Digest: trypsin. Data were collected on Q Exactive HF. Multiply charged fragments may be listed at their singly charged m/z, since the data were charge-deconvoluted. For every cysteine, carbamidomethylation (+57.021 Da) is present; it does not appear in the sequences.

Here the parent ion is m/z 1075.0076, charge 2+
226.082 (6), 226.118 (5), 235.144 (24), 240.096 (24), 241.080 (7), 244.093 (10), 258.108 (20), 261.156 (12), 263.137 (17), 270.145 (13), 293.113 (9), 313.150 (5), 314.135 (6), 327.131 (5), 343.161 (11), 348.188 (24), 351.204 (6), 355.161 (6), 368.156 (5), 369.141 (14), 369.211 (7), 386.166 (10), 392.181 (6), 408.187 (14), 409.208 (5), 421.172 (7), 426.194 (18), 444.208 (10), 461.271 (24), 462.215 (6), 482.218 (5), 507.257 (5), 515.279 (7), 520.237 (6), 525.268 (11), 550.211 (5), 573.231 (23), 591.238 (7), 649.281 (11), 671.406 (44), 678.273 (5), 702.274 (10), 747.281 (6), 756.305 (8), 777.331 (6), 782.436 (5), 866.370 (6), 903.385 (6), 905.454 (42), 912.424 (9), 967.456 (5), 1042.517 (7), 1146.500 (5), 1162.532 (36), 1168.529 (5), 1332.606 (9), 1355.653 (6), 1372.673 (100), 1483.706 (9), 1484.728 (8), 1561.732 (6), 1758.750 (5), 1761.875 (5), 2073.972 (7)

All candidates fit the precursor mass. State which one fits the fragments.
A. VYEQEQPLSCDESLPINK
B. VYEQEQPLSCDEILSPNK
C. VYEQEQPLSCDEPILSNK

Answer: C, VYEQEQPLSCDEPILSNK.

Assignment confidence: 99%
Fragment assignments:
  226.12 internal-QP
  235.14 a2
  240.10 internal-EQ-H2O
  258.11 internal-EQ
  261.16 y2
  263.14 b2
  293.11 internal-YE
  348.19 y3
  355.16 internal-EQP
  368.16 internal-QEQ-H2O
  386.17 internal-QEQ
  392.18 b3
  421.17 internal-YEQ
  461.27 y4
  520.24 b4
  550.21 internal-YEQE
  573.23 internal-PLSCD
  649.28 b5
  671.41 y6
  702.27 internal-PLSCDE
  777.33 b6
  782.44 y7-H2O
  1162.53 y10
  1355.65 y12-NH3
  1372.67 y12
  1483.71 y13-NH3